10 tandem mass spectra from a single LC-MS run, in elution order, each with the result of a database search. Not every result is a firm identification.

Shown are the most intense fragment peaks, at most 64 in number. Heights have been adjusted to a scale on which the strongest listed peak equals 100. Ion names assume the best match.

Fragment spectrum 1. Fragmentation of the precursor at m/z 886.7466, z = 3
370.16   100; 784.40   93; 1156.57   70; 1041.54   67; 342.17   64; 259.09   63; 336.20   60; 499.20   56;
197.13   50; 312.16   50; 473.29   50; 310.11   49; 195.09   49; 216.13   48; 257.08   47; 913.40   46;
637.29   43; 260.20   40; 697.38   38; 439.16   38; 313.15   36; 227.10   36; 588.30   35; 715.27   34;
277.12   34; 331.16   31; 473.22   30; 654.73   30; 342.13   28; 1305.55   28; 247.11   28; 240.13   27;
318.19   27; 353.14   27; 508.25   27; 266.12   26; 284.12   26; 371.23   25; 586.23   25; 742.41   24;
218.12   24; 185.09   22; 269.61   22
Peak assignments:
y_7	784.40
y_11	1156.57
y_10	1041.54
b_3	336.20
internal-DPV	312.16
y_4	473.29
internal-HGD	310.11
b_8	913.40
b_6	637.29
y_6	697.38
internal-HGDE	439.16
b_11	1305.55
b_3-H2O	318.19
b_5	508.25
Best candidate: VVHGDEFEYNDPVDGSISSHQGIR isolated at M+1
Reliability: strong, 90%
Molecular formula: C114H169N33O41
Calculated mass: 2656.2154 Da

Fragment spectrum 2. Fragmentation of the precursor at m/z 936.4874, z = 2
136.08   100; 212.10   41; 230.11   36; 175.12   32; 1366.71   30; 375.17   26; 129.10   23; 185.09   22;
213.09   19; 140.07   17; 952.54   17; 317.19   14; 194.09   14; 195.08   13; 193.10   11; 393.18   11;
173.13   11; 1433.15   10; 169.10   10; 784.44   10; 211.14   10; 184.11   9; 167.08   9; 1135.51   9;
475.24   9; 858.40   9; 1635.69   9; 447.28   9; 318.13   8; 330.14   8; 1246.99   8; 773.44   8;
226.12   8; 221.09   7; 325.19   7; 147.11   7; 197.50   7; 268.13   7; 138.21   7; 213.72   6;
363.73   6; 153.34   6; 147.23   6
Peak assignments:
imm Y	136.08
b_2-H2O	212.10
b_2	230.11
y_1	175.12
y_12	1366.71
b_3-H2O	375.17
internal-PS	185.09
b_2-NH3	213.09
y_8	952.54
b_3	393.18
internal-PA	169.10
y_6	784.44
internal-LP	211.14
internal-PS-H2O	167.08
y_3	475.24
internal-SET	318.13
Best candidate: QTYLPSETPAPLVHYR
Reliability: strong, 90%
Molecular formula: C86H130N22O25
Calculated mass: 1870.9577 Da

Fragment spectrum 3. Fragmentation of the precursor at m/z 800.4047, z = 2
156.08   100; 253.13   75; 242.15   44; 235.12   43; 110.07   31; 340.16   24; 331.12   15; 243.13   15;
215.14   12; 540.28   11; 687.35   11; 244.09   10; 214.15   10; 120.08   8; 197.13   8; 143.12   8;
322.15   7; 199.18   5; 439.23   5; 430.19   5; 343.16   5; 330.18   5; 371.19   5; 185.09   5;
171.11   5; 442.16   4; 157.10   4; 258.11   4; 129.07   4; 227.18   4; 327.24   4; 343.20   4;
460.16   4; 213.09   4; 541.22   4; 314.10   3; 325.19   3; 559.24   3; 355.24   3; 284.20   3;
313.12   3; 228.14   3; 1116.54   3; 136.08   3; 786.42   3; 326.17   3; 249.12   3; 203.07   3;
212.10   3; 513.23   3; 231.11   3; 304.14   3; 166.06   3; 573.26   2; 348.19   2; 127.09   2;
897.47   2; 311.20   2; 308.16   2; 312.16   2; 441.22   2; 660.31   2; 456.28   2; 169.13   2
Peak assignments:
y_1	156.08
y_2	253.13
b_3	242.15
y_2-H2O	235.12
imm H	110.07
y_3	340.16
internal-SDQ	331.12
internal-LE	243.13
internal-LE-CO	215.14
y_5	540.28
y_6	687.35
internal-DQ	244.09
a_3	214.15
imm F	120.08
internal-GI-CO	143.12
y_3-H2O	322.15
internal-IL-CO	199.18
y_4	439.23
internal-SDQV	430.19
internal-DQV	343.16
internal-VFT-H2O	330.18
internal-SP	185.09
internal-GI	171.11
internal-SP-CO	157.10
b_2	129.07
internal-IL	227.18
a_4	327.24
internal-ESDQ	460.16
b_4	355.24
internal-GIL	284.20
internal-SDQ-H2O	313.12
internal-QV	228.14
y_10	1116.54
y_7	786.42
internal-FT	249.12
internal-SD	203.07
internal-FT-H2O	231.11
internal-VFT	348.19
Best candidate: AGILESDQVFTVSPH
Reliability: very strong, 99%
Molecular formula: C71H110N18O24
Calculated mass: 1598.7940 Da

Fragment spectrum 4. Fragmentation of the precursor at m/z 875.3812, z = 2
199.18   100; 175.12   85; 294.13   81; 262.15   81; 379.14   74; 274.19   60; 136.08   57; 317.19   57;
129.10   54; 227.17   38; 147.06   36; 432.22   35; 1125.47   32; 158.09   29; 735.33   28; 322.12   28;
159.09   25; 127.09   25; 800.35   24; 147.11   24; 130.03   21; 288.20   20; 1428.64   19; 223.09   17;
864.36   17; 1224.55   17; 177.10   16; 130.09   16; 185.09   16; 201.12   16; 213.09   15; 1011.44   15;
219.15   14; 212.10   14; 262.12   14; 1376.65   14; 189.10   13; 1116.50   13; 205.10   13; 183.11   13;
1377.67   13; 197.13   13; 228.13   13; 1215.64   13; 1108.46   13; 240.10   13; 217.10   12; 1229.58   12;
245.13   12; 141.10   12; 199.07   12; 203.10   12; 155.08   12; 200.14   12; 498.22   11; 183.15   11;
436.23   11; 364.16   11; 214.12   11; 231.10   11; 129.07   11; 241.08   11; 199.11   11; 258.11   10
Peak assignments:
y_1	175.12
a_2	294.13
b_3	379.14
y_3	317.19
a_1	147.06
y_4	432.22
y_10	1125.47
y_1-NH3	158.09
y_7	735.33
b_2	322.12
y_13	1428.64
y_8	864.36
y_11	1224.55
y_9	1011.44
y_10-NH3	1108.46
internal-DAA	258.11
Best candidate: C[Propionamide]FGFVNFESTDDAAR
Reliability: moderate, 70%

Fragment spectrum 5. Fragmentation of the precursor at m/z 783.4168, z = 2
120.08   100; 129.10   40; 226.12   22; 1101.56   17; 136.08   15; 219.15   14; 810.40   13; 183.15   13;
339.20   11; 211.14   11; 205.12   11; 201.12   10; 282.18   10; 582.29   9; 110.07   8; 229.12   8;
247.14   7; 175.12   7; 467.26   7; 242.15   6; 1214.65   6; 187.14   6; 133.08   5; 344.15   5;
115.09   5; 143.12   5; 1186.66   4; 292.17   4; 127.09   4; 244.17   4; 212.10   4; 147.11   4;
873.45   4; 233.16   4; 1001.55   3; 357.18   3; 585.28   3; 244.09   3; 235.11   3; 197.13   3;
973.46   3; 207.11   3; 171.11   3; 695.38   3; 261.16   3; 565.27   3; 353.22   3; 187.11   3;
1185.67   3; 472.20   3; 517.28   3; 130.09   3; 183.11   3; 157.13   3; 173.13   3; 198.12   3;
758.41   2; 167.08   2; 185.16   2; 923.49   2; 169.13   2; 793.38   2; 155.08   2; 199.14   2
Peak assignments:
imm F	120.08
b_9	1101.56
imm Y	136.08
internal-PQL	339.20
y_2	205.12
internal-PQLQD	582.29
internal-PQLQ	467.26
b_10	1214.65
internal-DLD	344.15
b_2	292.17
b_7	873.45
internal-LQD	357.18
internal-PQLQDL	695.38
y_2-H2O	187.11
internal-QDLD	472.20
b_4	517.28
b_6	758.41
Best candidate: KYPQLQDLDIFVS
Reliability: weak, 40%
Runners-up: KYPQLQDLDLFVS (weak, 40%)
Mass alone cannot separate the I and L versions.

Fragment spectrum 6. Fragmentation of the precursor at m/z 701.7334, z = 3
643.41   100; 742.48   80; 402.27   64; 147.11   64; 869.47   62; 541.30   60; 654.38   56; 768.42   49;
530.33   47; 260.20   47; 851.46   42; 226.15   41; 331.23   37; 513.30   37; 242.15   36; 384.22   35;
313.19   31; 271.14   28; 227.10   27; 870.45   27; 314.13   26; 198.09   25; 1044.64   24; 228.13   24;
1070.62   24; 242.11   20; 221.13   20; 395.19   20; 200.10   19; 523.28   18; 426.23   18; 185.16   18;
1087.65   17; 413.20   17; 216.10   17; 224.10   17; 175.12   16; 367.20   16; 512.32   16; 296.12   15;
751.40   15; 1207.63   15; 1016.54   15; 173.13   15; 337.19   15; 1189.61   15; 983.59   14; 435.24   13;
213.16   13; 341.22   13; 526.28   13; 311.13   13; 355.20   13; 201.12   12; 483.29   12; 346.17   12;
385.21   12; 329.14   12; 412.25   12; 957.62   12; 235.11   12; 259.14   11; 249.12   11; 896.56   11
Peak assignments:
y_6	643.41
y_7	742.48
y_4	402.27
y_1	147.11
b_8	869.47
b_5	541.30
b_6	654.38
b_7	768.42
y_5	530.33
y_2	260.20
b_15++	851.46
b_2	226.15
y_3	331.23
y_5-NH3	513.30
internal-LQ	242.15
internal-LQAA	384.22
internal-LQA	313.19
internal-QAA	271.14
internal-PE	227.10
internal-PES	314.13
internal-NT-H2O	198.09
internal-LN	228.13
y_10-NH3	1070.62
internal-TF-CO	221.13
internal-QA	200.10
b_5-H2O	523.28
b_8-H2O++	426.23
internal-VL-CO	185.16
y_10	1087.65
internal-NT	216.10
internal-K[Carbamyl]VLQ	512.32
internal-PES-H2O	296.12
b_7-NH3	751.40
b_9	1016.54
b_3-H2O	337.19
y_9-NH3	983.59
b_8++	435.24
internal-VL	213.16
internal-VLQ	341.22
internal-PESVL	526.28
b_3	355.20
internal-SSK[Carbamyl]	346.17
internal-FS	235.11
internal-SK[Carbamyl]	259.14
internal-TF	249.12
y_8-NH3	896.56
Best candidate: KPESVLNTFSSK[Carbamyl]VLQAALK
Reliability: strong, 90%
Molecular formula: C94H159N25O29
Calculated mass: 2102.1736 Da

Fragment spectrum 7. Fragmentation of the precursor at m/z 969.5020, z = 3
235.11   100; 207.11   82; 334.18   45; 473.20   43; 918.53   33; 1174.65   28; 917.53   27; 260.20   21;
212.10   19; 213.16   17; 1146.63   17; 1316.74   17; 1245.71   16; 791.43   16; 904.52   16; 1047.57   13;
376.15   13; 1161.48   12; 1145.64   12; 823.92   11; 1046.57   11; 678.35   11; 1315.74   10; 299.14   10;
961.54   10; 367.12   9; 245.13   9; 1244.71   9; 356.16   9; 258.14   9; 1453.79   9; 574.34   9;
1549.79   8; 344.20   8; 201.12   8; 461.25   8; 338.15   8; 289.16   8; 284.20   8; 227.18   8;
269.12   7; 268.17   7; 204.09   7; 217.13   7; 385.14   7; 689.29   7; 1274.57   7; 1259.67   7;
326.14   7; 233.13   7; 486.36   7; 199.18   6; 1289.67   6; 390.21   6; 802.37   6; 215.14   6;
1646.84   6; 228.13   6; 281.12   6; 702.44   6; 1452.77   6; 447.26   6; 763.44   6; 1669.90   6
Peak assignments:
y_10	1174.65
y_2	260.20
b_7	791.43
b_8	904.52
y_14++	823.92
b_6	678.35
b_9	961.54
b_14	1453.79
y_13	1549.79
b_12	1259.67
y_4	486.36
y_11	1289.67
y_14	1646.84
y_6	702.44
a_7	763.44
Best candidate: KYESGLLLGPNSPPYDPNNFTDLILK isolated at M+1
Reliability: strong, 85%
Molecular formula: C134H205N31O41
Calculated mass: 2904.4909 Da

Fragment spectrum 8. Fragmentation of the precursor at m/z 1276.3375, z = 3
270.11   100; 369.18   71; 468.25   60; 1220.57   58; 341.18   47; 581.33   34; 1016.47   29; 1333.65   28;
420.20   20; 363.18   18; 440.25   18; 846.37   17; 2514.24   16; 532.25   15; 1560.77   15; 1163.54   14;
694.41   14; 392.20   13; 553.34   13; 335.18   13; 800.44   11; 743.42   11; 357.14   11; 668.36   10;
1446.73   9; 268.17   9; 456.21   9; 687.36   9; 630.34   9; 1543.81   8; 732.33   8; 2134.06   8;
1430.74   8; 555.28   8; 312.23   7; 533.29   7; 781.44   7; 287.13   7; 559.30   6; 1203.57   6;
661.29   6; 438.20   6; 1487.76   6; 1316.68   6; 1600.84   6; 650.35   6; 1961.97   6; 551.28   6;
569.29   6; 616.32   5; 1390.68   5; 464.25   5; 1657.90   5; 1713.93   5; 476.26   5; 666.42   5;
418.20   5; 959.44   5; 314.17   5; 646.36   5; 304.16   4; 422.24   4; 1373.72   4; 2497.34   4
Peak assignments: nothing assigned
Best candidate: no reliable match

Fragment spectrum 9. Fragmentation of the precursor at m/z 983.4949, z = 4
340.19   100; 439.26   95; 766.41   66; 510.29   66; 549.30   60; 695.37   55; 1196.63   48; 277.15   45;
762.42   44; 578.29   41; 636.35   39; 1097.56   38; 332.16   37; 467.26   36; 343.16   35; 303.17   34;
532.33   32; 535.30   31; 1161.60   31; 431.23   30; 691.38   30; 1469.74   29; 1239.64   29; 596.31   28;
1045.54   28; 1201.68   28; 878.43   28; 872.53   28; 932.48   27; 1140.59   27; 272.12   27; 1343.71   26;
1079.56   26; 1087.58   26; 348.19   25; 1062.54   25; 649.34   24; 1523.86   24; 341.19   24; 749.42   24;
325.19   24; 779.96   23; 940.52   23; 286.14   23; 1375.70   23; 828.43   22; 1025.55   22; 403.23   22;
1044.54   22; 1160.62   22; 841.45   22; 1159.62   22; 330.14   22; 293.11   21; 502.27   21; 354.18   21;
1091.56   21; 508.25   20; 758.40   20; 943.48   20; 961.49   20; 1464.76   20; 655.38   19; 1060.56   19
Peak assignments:
internal-PIE	340.19
internal-PIEV	439.26
b_8	766.41
internal-PIEVA	510.29
b_7	695.37
b_12	1196.63
b_6-H2O	578.29
b_11	1097.56
internal-PSF	332.16
b_5	467.26
y_3	303.17
internal-PSFV	431.23
internal-PSFVFL	691.38
b_6	596.31
b_10-H2O	932.48
b_13	1343.71
b_11-H2O	1079.56
y_3-NH3	286.14
y_9	828.43
y_12-NH3	1160.62
y_12-H2O	1159.62
internal-SNQ	330.14
b_4	354.18
y_11-H2O	1060.56
Best candidate: AGQPIEVAPSFVFLASNQC[Carbamidomethyl]SSYITGQVLHPNGGTVVNA isolated at M+1
Reliability: strong, 85%
Molecular formula: C174H269N47O55S
Calculated mass: 3928.9418 Da

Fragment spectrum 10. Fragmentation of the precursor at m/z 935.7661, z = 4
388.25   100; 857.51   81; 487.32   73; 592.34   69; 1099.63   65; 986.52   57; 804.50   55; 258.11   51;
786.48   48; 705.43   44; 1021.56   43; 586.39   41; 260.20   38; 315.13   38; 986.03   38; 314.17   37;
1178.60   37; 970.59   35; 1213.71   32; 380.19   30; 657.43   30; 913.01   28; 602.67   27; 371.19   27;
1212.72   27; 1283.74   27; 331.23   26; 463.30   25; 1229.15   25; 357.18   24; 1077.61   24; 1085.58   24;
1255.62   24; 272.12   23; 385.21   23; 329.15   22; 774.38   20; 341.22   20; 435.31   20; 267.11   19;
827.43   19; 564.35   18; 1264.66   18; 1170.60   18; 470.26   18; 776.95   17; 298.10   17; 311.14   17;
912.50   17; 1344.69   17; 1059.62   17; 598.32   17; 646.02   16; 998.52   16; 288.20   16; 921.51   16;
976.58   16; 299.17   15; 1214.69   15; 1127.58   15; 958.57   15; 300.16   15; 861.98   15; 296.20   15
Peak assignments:
y_4	388.25
y_9	857.51
y_5	487.32
b_5	592.34
y_11	1099.63
b_19++ 13C	986.52
b_7	804.50
internal-QE	258.11
y_8	786.48
b_6	705.43
b_20++	1021.56
y_6	586.39
y_2	260.20
internal-QEG	315.13
b_19++	986.03
internal-AIE	314.17
b_23++	1178.60
y_10	970.59
internal-LHE	380.19
y_7	657.43
b_18-H2O++ 13C	913.01
internal-TATP	371.19
y_12	1212.72
y_13	1283.74
y_3	331.23
b_4	463.30
internal-EGVA	357.18
b_10	1077.61
b_21++	1085.58
internal-AEA	272.12
internal-IAEA	385.21
internal-EAQ	329.15
internal-GVAI	341.22
a_4	435.31
internal-HE	267.11
a_5	564.35
b_15++	776.95
internal-EAQ-H2O	311.14
b_18-H2O++	912.50
b_10-H2O	1059.62
b_18++	921.51
b_9	976.58
b_9-H2O	958.57
internal-EAV	300.16
b_17-H2O++	861.98
Best candidate: LVLHELVTATPHLGASTTEAQEGVAIEIAEAVVGALK isolated at M+2
Reliability: very strong, 99%
Molecular formula: C166H277N43O54
Calculated mass: 3737.0251 Da

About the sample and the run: Cleavage enzyme: trypsin. The fragments were produced by HCD.